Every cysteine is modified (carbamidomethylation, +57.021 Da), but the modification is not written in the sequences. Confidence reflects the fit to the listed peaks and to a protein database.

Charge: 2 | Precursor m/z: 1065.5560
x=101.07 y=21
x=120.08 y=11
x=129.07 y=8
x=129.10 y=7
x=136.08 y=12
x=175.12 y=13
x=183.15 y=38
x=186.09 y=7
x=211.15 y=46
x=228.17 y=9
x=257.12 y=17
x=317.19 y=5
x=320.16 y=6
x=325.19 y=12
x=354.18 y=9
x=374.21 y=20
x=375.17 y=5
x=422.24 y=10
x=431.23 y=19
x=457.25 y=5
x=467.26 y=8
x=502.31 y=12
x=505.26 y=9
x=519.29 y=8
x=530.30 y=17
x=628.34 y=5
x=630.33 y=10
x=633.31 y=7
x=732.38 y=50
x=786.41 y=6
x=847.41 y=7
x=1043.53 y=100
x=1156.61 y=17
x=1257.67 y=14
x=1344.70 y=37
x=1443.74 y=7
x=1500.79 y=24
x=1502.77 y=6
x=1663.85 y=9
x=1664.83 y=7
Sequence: AGQPLYGVSTLPVDVQGMAAR - high, 99%
Elemental formula: C93H152N26O29S
Theoretical neutral mass: 2129.0939 Da
Mass error: +1.7 ppm
Share of listed intensity explained: 84%
Protein match: NADH-ubiquinone oxidoreductase 20.9 kDa subunit (nuo20.9, Q02854)
Organism: Neurospora crassa
Neutral mass: 2129.097 Da
Stretches of unproven order: A1-G2, G7-V8, P12-V13, G17-M18
Ions assigned:
175.12  y1
317.19  y3
505.26  y5
633.31  y6
732.38  y7
847.41  y8
1043.53  y10
1156.61  y11
1257.67  y12
1344.70  y13
1500.79  y15
1663.85  y16
129.07  b2
257.12  b3
354.18  b4
467.26  b5
630.33  b6
786.41  b8
101.07  a2
183.15  internal PL-CO
186.09  internal GQ
211.15  internal PL
320.16  internal YGV
374.21  internal PLY
431.23  internal PLYG
530.30  internal PLYGV
136.08  immonium Y

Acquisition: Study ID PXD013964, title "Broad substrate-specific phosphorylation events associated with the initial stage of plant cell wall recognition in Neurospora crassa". The sample derives from Neurospora crassa. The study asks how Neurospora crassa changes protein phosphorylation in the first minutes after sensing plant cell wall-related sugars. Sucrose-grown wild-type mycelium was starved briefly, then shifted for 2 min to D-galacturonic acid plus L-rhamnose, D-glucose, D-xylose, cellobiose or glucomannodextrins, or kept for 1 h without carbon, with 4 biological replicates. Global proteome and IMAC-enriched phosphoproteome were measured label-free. Sample conditions: strain: FGSC 2489; genotype: wild type; medium: Vogel's salts, pre-grown on 2% sucrose; treatment: cellobiose; dose: 0.5%; time: 2 minute. Enzyme: trypsin. Spectrometer: Q Exactive.